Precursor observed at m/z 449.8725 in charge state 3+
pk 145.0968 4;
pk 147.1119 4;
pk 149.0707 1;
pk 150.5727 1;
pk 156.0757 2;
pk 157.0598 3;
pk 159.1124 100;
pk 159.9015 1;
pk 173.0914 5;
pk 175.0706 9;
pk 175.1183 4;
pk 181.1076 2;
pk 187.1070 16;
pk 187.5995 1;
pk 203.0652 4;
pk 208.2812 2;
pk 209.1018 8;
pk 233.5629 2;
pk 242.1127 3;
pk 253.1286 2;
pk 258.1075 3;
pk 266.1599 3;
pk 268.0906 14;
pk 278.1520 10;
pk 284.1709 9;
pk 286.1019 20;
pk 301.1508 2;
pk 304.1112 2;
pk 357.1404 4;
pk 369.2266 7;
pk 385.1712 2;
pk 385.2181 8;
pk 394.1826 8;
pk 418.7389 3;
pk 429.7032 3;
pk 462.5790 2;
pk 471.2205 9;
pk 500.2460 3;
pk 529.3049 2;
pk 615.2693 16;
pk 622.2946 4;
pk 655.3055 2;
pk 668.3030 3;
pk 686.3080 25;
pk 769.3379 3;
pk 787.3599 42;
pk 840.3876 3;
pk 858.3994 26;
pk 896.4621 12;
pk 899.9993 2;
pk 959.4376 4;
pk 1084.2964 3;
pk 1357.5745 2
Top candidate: SVDSTATADDTHK, very strong
Modifications: none
Theoretical neutral mass: 1346.5950 Da
Mass error: +0.5 ppm
Cleavages seen: 10 of 12
Protein match: Erbin (ERBIN, Q96RT1)
Taxon: Homo sapiens
Precursor neutral mass: 1346.596 Da
Fragment assignments:
- 147.1119: y1
- 284.1709: y2
- 385.2181: y3
- 500.2460: y4
- 615.2693: y5
- 686.3080: y6
- 787.3599: y7
- 394.1826: y7^2
- 858.3994: y8
- 429.7032: y8^2
- 959.4376: y9
- 187.1070: b2
- 266.1599: y2-18
- 242.1127: y4-17^2
- 668.3030: y6-18
- 769.3379: y7-18
- 385.1712: y7-18^2
- 840.3876: y8-18
- 471.2205: y9-18^2
- 159.1124: a2
- 145.0968: internal TA-28
- 173.0914: internal TA
- 175.0706: internal DS-28
- 203.0652: internal DS
- 286.1019: internal DST-18
- 304.1112: internal DST

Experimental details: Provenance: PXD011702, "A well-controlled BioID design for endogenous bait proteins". The sample was taken from Homo sapiens. Recorded for this sample: strain: HCT116; material: cells; treatment: doxorubicin and biotin; dose: doxorubicin 1 µM; biotin 50 µM; time: 24 h; medium: McCoy's 5A with dialyzed FBS; extract: streptavidin enrichment of biotinylated proteins. For digestion, trypsin was used. Instrument for these spectra: Q Exactive. Processing: isotope clusters collapsed and converted to charge 1; other peaks left as measured.